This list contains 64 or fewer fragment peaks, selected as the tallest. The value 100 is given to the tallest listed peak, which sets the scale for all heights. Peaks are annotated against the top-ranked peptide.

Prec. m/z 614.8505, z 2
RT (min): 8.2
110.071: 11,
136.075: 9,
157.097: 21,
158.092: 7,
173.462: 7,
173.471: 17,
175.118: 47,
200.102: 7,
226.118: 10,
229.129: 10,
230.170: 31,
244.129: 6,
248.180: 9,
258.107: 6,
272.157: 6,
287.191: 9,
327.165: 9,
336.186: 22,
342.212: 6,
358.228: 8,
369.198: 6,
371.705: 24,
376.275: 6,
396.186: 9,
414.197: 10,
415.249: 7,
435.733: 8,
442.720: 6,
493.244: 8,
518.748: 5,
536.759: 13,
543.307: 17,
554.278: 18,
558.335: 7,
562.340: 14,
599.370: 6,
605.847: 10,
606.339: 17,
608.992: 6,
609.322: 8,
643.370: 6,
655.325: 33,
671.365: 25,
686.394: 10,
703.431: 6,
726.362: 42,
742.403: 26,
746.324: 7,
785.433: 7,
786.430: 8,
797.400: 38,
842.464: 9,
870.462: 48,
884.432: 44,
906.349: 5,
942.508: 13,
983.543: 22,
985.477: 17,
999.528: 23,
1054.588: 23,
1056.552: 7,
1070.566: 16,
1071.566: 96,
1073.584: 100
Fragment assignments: y1 175.118 | y5 558.335 | y6 686.394 | y9 942.508 | b1 287.191 | b2 358.228 | b3 415.249 | b4 543.307 | b5 671.365 | b6 742.403 | b7 870.462 | b8 983.543 | b9 1054.588 | y1-NH3 158.092 | y2-NH3 229.129 | y3-NH3 342.212 | a5 643.370 | a7 842.464 | precursor-H2O 2+ 605.847 | precursor-NH3 2+ 606.339 | whole tag 230.170
Best match: [TMT6plex]-GAGQQAQLAR
Certainty: 99%
PTMs: a TMT 6/10/11-plex tag on the N-terminus
Chemical formula: C48[13C]4H90N17[15N]O16
Calculated monoisotopic mass: 1227.6887 Da
Error: -1.8 ppm
Share of listed intensity explained: 33%
Measured neutral mass: 1227.686 Da
Peptide ends: one end was not made by the enzyme

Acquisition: Source species: Thermochaetoides thermophila. Recorded for this sample: strain: CGMCC 3.17990; material: mycelium; medium: CCM medium; time: 3 days growth; temperature: 30, 50 and 55 °C mixed in one TMT set; fraction: 7. Digestion of the proteins employed trypsin. Acquisition details: instrument Q Exactive Plus, fragmentation HCD.